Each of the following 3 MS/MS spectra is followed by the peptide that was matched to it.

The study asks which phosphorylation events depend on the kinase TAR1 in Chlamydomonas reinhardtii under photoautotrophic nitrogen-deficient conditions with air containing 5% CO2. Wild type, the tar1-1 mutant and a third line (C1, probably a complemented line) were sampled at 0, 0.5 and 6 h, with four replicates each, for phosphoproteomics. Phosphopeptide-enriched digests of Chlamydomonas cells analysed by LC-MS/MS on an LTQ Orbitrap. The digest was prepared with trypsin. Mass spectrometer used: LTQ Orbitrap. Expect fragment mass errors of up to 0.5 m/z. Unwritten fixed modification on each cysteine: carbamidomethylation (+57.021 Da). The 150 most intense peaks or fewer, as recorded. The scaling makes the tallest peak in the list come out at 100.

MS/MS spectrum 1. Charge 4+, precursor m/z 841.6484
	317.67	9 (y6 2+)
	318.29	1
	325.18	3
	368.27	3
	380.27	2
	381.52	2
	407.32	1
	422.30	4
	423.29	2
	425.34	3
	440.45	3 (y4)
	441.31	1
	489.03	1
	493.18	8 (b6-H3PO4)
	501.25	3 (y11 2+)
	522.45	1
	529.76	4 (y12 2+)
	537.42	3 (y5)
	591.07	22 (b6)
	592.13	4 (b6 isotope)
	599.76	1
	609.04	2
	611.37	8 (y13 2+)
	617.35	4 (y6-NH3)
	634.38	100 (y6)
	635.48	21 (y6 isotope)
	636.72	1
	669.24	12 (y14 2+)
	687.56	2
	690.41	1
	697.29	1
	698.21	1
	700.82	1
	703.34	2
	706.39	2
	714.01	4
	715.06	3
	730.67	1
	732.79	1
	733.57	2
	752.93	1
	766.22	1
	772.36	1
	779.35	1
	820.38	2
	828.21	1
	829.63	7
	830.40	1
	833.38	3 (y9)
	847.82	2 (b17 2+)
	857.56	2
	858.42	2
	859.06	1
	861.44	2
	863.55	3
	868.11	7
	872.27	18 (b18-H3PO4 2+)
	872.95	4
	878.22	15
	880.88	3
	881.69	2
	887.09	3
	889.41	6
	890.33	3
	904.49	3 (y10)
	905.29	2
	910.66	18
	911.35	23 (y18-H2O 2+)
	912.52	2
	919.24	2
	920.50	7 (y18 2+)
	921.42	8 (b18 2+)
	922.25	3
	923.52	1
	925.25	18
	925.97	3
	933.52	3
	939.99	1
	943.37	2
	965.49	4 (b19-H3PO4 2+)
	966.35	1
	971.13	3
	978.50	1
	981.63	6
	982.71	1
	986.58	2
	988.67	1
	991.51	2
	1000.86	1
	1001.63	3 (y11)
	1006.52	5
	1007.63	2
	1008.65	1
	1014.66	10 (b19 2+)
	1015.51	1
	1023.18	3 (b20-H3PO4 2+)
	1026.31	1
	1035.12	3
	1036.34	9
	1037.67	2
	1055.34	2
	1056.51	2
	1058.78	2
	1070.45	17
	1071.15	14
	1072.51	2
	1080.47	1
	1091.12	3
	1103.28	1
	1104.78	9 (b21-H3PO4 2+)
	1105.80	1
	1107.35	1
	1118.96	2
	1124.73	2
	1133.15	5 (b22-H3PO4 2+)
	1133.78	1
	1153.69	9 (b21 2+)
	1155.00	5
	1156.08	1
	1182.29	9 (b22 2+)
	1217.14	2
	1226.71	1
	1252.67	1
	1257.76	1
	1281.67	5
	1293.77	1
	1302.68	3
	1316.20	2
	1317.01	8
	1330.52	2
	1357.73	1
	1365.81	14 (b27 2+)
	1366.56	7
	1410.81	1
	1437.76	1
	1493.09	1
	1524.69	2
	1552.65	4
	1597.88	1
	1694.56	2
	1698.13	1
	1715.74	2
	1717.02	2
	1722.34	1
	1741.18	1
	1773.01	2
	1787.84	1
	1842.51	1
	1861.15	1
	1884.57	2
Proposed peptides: {"AAS(ph)IPAPPPPTAEDEGLFWDYGPAAGAPPPPAR": "highly likely", "AASIPAPPPPT(ph)AEDEGLFWDYGPAAGAPPPPAR": "less likely"}
PTMs: phosphorylation on S3
Formula: C152H220N37O48P
Theoretical neutral mass: 3362.5649 Da
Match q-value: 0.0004
Residues whose order the peaks leave open: A1-A6, P7-E15, G16-L17, A25-A27, P30-R33

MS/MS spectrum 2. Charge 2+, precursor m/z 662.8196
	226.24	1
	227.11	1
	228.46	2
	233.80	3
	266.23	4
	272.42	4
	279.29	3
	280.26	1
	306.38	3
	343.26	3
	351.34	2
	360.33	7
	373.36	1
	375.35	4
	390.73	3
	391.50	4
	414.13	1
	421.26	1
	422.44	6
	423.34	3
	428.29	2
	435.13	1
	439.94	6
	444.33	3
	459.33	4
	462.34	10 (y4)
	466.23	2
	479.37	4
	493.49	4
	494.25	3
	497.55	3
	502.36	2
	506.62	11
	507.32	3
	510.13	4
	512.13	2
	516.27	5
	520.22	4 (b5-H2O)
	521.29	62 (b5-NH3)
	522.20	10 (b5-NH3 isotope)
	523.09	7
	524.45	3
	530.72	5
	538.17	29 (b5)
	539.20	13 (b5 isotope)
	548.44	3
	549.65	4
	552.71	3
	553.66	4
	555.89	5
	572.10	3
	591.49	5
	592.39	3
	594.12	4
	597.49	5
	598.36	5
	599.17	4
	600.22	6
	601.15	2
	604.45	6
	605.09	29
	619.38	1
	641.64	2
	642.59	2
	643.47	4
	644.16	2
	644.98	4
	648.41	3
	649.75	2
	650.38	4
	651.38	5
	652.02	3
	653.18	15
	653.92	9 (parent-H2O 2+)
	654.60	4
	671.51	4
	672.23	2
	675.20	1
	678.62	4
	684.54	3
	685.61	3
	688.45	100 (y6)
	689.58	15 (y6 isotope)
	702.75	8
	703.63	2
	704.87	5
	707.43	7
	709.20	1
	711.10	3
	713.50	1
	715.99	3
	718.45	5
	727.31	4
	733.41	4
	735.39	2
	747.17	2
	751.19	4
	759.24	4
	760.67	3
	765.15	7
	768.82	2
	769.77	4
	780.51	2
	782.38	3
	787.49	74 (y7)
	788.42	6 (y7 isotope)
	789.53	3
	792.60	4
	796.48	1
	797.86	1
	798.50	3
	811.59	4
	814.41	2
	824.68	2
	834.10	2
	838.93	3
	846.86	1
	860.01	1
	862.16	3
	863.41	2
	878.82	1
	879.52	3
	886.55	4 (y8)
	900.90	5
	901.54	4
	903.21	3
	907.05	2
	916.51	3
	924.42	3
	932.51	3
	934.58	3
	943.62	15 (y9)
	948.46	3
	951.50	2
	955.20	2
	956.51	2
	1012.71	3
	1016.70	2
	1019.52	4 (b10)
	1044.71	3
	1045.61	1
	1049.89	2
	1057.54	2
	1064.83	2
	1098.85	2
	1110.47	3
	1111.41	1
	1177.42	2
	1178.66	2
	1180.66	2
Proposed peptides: {"LTS(ph)GVVPEGVMR": "highly likely"}
PTMs: phosphorylation on S3
Formula: C53H94N15O20PS
Theoretical neutral mass: 1323.6258 Da
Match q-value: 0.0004
Residues whose order the peaks leave open: L1-S3, P7-E8, G9-V10, M11-R12

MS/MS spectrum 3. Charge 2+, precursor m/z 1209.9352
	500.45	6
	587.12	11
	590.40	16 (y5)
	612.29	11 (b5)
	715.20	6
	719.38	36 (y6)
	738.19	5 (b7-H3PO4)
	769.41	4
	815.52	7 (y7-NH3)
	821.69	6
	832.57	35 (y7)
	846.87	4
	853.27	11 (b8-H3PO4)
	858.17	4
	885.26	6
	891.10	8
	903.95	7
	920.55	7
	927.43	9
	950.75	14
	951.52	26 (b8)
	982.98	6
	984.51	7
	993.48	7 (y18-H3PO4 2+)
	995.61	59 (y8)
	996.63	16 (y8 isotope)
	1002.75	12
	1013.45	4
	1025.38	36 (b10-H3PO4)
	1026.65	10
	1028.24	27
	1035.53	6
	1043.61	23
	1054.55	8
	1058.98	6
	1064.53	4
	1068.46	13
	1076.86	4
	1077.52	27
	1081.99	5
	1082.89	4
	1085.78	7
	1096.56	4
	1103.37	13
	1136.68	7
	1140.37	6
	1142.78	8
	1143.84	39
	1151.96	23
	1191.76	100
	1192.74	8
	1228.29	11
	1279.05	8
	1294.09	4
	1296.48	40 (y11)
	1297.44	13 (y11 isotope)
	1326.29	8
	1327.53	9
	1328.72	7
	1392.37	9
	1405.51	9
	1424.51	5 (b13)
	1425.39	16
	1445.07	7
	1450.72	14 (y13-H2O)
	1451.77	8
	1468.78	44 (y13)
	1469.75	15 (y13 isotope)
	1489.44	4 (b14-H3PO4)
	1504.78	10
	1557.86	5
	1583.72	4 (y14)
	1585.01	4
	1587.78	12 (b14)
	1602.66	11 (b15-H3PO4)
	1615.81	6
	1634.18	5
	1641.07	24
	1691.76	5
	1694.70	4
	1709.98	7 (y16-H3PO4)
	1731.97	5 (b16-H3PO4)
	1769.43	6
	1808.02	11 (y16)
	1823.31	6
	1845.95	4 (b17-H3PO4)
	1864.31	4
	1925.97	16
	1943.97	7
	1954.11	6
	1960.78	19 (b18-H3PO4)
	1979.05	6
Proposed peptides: {"APS(ph)EFS(ph)GDGDEGDYIENDSVR": "almost certain"}
PTMs: phosphorylation on S3 and phosphorylation on S6
Formula: C93H137N25O47P2
Theoretical neutral mass: 2417.8574 Da
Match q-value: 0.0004
Residues whose order the peaks leave open: A1-F5, S6-G7, G9-D10, E11-D13, N17-R21